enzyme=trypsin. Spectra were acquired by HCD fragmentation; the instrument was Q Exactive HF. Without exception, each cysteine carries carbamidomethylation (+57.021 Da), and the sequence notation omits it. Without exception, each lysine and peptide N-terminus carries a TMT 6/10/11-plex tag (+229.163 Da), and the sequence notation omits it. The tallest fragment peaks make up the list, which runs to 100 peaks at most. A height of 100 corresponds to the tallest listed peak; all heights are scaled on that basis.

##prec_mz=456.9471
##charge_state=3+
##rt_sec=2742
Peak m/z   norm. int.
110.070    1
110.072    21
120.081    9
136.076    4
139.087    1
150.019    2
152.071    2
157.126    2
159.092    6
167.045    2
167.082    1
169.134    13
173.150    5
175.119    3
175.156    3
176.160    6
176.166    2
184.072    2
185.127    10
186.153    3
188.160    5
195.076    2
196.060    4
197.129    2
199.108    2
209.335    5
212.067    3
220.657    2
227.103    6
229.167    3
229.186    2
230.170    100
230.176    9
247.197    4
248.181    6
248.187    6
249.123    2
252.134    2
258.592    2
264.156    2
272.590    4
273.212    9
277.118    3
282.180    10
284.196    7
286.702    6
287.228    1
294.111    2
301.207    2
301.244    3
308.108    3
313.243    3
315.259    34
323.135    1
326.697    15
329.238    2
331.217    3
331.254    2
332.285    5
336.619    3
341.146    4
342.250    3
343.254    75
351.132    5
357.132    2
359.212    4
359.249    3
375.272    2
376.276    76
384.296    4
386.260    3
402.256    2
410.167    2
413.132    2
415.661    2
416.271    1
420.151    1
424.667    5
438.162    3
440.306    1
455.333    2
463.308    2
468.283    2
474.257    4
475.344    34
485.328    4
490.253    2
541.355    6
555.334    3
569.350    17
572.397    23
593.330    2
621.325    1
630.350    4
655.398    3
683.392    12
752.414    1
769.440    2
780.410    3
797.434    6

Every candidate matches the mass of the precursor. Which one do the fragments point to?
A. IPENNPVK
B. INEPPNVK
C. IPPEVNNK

Choice A (IPENNPVK).

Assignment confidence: 99%
Peak identities: 169.134 is internal PV-CO, 197.129 is internal PV, 199.108 is internal PE-CO, 227.103 is internal PE, 230.170 is whole tag, 286.702 is y3++, 315.259 is a1, 323.135 is internal PEN-H2O, 341.146 is internal PEN, 343.254 is b1, 359.249 is y1-NH3, 376.276 is y1, 440.306 is b2, 475.344 is y2, 541.355 is a3, 569.350 is b3, 572.397 is y3, 655.398 is a4, 683.392 is b4, 769.440 is a5, 780.410 is b5-NH3, 797.434 is b5